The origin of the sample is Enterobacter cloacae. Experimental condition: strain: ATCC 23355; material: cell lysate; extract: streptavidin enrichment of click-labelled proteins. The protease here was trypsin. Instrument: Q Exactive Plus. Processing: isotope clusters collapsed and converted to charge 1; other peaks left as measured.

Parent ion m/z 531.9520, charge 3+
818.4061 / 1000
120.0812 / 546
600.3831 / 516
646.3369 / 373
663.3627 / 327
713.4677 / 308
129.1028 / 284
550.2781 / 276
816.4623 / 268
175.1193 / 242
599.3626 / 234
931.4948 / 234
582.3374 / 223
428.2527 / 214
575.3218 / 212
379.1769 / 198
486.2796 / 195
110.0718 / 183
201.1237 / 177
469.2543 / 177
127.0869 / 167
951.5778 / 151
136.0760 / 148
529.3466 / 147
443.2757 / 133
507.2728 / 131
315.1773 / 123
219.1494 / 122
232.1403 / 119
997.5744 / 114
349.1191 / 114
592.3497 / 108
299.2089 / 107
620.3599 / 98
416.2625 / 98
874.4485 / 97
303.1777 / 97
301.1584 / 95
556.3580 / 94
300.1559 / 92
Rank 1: KAVEFQDILK[Carbamyl]M[Oxidation]GR
P(correct): 90%
Alternative assignments: none
Modified residues: carbamylation on K10 and oxidation on M11
Chemical formula: C69H116N20O21S
Explained intensity: 54%
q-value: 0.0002
Observed mass: 1592.834 Da
Fragment assignments:
818.4061 / 1000 "b7"
120.0812 / 546 "imm. F"
600.3831 / 516 "?"
646.3369 / 373 "y5-NH3"
663.3627 / 327 "y5"
713.4677 / 308 "?"
129.1028 / 284 "?"
550.2781 / 276 "y4"
816.4623 / 268 "?"
175.1193 / 242 "y1"
599.3626 / 234 "y5-CH4SO"
931.4948 / 234 "b8"
582.3374 / 223 "?"
428.2527 / 214 "b4"
575.3218 / 212 "b5"
379.1769 / 198 "y3"
486.2796 / 195 "y4-CH4SO"
110.0718 / 183 "?"
201.1237 / 177 "?"
469.2543 / 177 "?"
127.0869 / 167 "?"
951.5778 / 151 "?"
136.0760 / 148 "?"
529.3466 / 147 "?"
443.2757 / 133 "?"
507.2728 / 131 "?"
315.1773 / 123 "y3-CH4SO"
219.1494 / 122 "?"
232.1403 / 119 "y2"
997.5744 / 114 "?"
349.1191 / 114 "?"
592.3497 / 108 "?"
299.2089 / 107 "b3"
620.3599 / 98 "?"
416.2625 / 98 "?"
874.4485 / 97 "y7-NH3"
303.1777 / 97 "?"
301.1584 / 95 "?"
556.3580 / 94 "?"
300.1559 / 92 "int. AVE"